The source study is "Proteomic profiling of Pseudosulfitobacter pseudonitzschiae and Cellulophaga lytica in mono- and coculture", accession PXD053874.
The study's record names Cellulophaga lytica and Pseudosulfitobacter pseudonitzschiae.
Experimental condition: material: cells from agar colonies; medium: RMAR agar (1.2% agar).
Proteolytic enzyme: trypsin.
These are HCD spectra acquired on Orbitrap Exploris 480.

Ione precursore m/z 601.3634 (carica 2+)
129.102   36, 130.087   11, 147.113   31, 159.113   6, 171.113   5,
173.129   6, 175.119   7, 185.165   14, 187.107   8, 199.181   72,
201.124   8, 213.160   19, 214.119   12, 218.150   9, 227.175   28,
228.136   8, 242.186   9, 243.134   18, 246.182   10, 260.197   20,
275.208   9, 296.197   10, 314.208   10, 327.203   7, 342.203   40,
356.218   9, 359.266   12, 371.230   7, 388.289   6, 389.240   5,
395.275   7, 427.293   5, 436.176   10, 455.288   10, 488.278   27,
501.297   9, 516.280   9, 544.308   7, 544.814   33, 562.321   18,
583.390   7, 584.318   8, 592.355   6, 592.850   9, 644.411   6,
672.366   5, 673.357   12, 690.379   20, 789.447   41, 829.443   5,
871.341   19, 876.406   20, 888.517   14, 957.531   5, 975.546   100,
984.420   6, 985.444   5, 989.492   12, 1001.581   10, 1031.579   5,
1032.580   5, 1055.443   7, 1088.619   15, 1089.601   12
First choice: LISVVQGTKEK
Match probability: 98%
Modifications: none | Elemental formula: C53H96N14O17 | Error: +3.7 ppm | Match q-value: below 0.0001 | Source protein: DNA helicase RecQ (Celly_0030, F0RFC3) | Taxon: Cellulophaga lytica | Neutral mass: 1200.712 Da
Fragment ions: y1 (147.113) | y5 (562.321) | y6 (690.379) | y7 (789.447) | y8 (888.517) | y9 (975.546) | y9^2 (488.278) | y10 (1088.619) | y10^2 (544.814) | b2 (227.175) | b3 (314.208) | y1-18 (129.102) | y1-17 (130.087) | y5-18 (544.308) | y6-18 (672.366) | y6-17 (673.357) | y9-18 (957.531) | b3-18 (296.197) | a2 (199.181) | precursor-18^2 (592.355) | precursor-17^2 (592.850) | int. SV-28 (159.113) | int. IS-28 (173.129) | int. SV (187.107) | int. IS (201.124) | int. VQ (228.136) | int. VVQ (327.203)